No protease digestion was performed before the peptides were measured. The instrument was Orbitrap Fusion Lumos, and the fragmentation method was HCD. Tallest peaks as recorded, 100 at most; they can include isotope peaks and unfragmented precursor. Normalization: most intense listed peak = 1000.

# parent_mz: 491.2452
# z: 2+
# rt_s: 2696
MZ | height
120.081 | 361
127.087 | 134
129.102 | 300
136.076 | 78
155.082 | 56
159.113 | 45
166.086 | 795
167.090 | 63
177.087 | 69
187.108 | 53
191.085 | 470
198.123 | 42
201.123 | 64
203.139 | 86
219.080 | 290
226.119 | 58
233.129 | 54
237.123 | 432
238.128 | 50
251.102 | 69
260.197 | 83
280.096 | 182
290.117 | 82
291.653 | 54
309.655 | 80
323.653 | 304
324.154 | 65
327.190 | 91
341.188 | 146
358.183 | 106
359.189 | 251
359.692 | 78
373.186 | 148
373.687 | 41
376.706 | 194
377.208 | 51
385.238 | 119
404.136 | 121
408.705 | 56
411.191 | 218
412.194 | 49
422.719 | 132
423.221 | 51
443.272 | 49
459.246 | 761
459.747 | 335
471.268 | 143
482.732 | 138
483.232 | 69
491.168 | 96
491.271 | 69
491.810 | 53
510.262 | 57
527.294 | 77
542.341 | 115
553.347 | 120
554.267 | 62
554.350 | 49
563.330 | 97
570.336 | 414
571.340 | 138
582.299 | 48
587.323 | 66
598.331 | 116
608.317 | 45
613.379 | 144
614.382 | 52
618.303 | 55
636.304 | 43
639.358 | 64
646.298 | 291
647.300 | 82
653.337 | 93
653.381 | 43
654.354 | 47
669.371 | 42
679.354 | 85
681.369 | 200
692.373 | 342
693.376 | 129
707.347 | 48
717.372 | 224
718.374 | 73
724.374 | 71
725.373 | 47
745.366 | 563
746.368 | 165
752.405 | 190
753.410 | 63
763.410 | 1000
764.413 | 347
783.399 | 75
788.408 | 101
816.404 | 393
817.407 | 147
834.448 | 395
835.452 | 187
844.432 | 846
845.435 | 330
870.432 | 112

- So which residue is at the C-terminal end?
  It is phenylalanine (F).

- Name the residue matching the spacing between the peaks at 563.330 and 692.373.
  Gap of 129.043 observed, consistent with residue mass 129.043 for glutamate (E).

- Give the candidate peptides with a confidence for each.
  M[+15.9949]AAERAVAF
Confidence: almost certain, 99%

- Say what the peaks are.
  immonium F 120.08 | b2-CH4SO 155.08 | y1 166.09 | y1 M+1 167.09 | a2 191.09 | b2 219.08 | b3-CH4SO 226.12 | y2 237.12 | y2 M+1 238.13 | b3 290.12 | b6++ 323.65 | b6++ M+1 324.15 | b7++ 373.19 | b7++ M+1 373.69 | b8++ 408.71 | precursor-CH4SO++ 459.25 | precursor-CH4SO++ M+1 459.75 | precursor-NH3++ 482.73 | precursor-NH3++ M+1 483.23 | y5 563.33 | b6-CH4SO 582.30 | a6 618.30 | b6 646.30 | b6 M+1 647.30 | b7-CH4SO 681.37 | y6 692.37 | y6 M+1 693.38 | a7 717.37 | a7 M+1 718.37 | b7 745.37 | b7 M+1 746.37 | b8-CH4SO 752.41 | b8-CH4SO M+1 753.41 | y7 763.41 | y7 M+1 764.41 | a8 788.41 | b8 816.40 | b8 M+1 817.41 | y8 834.45 | y8 M+1 835.45